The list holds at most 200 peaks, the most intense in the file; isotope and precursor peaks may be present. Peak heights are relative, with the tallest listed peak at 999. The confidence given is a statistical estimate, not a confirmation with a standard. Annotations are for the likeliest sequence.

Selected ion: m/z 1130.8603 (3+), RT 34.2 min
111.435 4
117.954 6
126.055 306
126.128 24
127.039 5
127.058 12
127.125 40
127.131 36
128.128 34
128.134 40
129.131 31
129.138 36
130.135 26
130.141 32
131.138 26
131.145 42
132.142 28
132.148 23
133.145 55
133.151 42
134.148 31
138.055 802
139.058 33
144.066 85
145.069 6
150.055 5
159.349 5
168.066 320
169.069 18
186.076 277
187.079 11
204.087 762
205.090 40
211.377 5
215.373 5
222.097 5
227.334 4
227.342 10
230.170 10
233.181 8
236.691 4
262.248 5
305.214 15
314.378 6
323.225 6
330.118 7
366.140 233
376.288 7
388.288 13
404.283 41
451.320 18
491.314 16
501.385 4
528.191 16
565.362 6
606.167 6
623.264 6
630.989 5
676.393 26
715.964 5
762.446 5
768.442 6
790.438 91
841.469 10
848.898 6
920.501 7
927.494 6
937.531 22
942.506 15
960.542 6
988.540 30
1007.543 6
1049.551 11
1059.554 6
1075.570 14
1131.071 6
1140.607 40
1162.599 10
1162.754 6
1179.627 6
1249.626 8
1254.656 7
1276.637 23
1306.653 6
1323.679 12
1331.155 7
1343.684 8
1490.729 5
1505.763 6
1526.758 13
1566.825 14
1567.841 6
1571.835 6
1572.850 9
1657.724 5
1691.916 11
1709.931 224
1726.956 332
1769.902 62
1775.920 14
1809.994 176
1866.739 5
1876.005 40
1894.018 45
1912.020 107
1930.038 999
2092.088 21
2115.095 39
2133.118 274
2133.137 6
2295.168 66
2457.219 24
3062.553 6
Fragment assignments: 451.320 (y1 +K(+304.21)) | 937.531 (y6) | 1323.679 (y10) | 404.283 (b1 +(+304.21)-V) | 491.314 (b2 +S) | 676.393 (b4 +GQ) | 790.438 (b5 +N) | 988.540 (b7 +PT) | 1075.570 (b8 +S) | 1162.599 (b9 +S) | 1276.637 (b10 +N) | 762.446 (a5) | 960.542 (a7) | 138.055 (ox HexNAc fragment) | 144.066 (ox HexNAc fragment) | 168.066 (ox HexNAc-2H2O) | 186.076 (ox HexNAc-H2O) | 204.087 (ox HexNAc) | 366.140 (ox HexHexNAc) | 528.191 (ox Hex2HexNAc) | 1726.956 (Y0) | 1930.038 (Y1) | 2133.118 (Y2) | 2295.168 (Y3) | 2457.219 (Y4) | 305.214 (tag ion) | 126.128 (reporter) | 127.125 (reporter) | 127.131 (reporter) | 128.128 (reporter) | 128.134 (reporter) | 129.131 (reporter) | 129.138 (reporter) | 130.135 (reporter) | 130.141 (reporter) | 131.138 (reporter) | 131.145 (reporter) | 132.142 (reporter) | 132.148 (reporter) | 133.145 (reporter) | 133.151 (reporter) | 134.148 (reporter) | 139.058 (ox HexNAc fragment isotope) | 145.069 (ox HexNAc fragment isotope) | 169.069 (ox HexNAc-2H2O isotope) | 187.079 (ox HexNAc-H2O isotope) | 205.090 (ox HexNAc isotope)
Shortlist:
* (+304.21)-VSGQNPTSSN(+1663.61)K(+304.21), probability 90%
Modifications: a TMTpro tag on the N-terminus, an N-glycan of composition HexNAc5Hex4 on N10 and a TMTpro tag on K11; Chemical formula: C124[13C]14H230N22[15N]4O70; Calculated monoisotopic mass: 3389.5588 Da; Error: +0.1 ppm; Intensity explained: 78%; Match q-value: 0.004; Protein: Thy-1 membrane glycoprotein (Thy1, P01830); Position in protein: 108-118; Species: Rattus norvegicus; Observed mass: 3389.559 Da; Order not shown by the fragments: G3-Q4, P6-T7

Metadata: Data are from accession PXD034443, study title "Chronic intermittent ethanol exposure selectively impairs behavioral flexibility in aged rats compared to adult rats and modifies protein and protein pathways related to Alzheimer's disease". This sample is of Rattus norvegicus origin. Conditions of this sample: material: hippocampus; time: young adult (8 weeks old at start); tmt mix: ethanol gavage and water gavage rats; fraction: 1. Protease used: trypsin. Run on Q Exactive HF.